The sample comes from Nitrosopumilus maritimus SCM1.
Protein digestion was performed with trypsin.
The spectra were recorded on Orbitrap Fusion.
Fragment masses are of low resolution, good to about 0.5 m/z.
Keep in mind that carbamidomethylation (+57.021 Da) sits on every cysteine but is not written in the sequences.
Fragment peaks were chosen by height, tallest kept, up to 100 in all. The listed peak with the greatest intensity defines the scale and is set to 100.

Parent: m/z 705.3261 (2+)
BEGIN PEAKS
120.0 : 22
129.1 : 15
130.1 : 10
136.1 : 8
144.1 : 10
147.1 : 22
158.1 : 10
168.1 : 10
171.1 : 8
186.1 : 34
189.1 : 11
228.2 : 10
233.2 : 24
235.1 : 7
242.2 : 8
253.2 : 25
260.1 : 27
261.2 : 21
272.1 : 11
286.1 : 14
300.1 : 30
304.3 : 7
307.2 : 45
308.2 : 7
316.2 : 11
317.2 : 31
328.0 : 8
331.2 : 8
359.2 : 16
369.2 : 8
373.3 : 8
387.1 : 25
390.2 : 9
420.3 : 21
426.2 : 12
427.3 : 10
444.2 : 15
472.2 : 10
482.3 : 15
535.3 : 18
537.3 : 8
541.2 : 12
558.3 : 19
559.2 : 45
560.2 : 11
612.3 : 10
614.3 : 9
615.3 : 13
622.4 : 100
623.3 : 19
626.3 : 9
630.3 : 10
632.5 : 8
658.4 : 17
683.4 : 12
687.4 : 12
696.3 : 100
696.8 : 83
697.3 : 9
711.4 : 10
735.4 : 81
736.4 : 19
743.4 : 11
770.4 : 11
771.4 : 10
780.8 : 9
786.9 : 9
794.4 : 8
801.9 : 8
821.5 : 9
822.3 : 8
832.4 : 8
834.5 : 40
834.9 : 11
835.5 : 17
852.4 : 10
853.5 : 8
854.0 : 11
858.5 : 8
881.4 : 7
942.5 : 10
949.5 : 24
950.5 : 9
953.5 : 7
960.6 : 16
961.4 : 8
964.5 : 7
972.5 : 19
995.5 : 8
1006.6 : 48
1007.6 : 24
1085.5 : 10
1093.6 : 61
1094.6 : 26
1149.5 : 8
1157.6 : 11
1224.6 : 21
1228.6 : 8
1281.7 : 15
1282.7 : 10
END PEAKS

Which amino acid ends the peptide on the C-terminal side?
K (lysine).

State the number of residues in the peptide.
Peptide length = 13 residues.

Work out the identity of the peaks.
147.1 → y1
158.1 → a2
168.1 → b2-H2O
186.1 → b2
300.1 → b3-NH3
307.2 → y2
317.2 → b3
387.1 → b4-NH3
420.3 → y3
444.2 → b5-NH3
535.3 → y4
558.3 → b6-H2O
559.2 → b6-NH3
560.2 → b6-NH3 13C
622.4 → y5
623.3 → y5 13C
696.3 → p-H2O²⁺
735.4 → y6
736.4 → y6 13C
770.4 → b8-H2O
834.5 → y7
949.5 → y8
950.5 → y8 13C
972.5 → b10-H2O
1006.6 → y9
1007.6 → y9 13C
1085.5 → b11-H2O
1093.6 → y10
1094.6 → y10 13C
1224.6 → y11
1281.7 → y12
1282.7 → y12 13C

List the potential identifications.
{"QGMSGDVLSDLCK": 0.99}

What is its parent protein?
Thrombospondin (Nmar_1325, A9A2I2), residues 299 to 311.

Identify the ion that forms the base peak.
Peak at m/z 696.3, assigned p-H2O²⁺: the whole peptide after loss of water.

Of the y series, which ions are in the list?
y1, y2, y3, y4, y5, y6, y7, y8, y9, y10, y11 and y12.

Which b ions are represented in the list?
b2 and b3.